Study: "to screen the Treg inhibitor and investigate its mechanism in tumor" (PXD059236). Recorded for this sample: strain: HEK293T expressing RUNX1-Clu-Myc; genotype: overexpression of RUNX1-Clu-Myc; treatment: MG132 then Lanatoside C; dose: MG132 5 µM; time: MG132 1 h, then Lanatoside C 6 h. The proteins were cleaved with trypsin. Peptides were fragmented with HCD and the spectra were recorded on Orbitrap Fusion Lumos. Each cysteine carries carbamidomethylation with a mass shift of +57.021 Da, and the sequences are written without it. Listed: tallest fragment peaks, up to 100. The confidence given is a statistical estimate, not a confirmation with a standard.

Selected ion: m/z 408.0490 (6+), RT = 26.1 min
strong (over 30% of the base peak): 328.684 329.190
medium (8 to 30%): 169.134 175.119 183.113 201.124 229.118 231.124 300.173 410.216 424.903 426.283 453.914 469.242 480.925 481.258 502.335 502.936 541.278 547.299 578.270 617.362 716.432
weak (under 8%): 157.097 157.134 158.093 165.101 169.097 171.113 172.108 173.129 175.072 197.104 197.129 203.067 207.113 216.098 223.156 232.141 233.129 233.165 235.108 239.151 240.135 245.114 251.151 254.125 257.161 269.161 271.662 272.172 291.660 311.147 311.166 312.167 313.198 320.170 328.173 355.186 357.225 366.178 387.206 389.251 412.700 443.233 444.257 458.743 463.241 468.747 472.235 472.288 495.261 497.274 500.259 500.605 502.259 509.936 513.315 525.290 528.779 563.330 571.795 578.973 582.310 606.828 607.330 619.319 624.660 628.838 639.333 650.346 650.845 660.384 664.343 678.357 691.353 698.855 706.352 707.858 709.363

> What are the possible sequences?
LDSQKHIDFSLRSPYGGGRPGR 99%

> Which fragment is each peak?
158.093 [y1-NH3], 165.101 [y3++], 175.072 [int. DS-CO], 175.119 [y1], 201.124 [a2], 203.067 [int. DS], 207.113 [int. FS-CO], 216.098 [int. SQ], 223.156 [int. HI-CO], 229.118 [b2], 232.141 [y2], 235.108 [int. FS], 251.151 [int. HI], 257.161 [int. QK], 271.662 [y5++], 291.660 [y6-NH3++], 300.173 [y6++], 312.167 [y3-NH3], 320.170 [y7-NH3++], 328.173 [int. GGGR], 328.684 [y7++], 329.190 [y3], 355.186 [b6++], 357.225 [int. SLR], 366.178 [int. HID], 387.206 [y11+++], 410.216 [y8++], 424.903 [y12+++], 444.257 [int. SLRS], 453.914 [y13+++], 458.743 [y9++], 469.242 [b8++], 480.925 [b12+++], 481.258 [b12+++ iso1], 502.259 [y10++], 502.936 [y14+++], 509.936 [b13+++], 525.290 [y5-NH3], 541.278 [y15+++], 571.795 [y11-NH3++], 578.973 [y16+++], 582.310 [y6-NH3], 624.660 [y17+++], 639.333 [y7-NH3], 691.353 [b6-H2O], 709.363 [b6]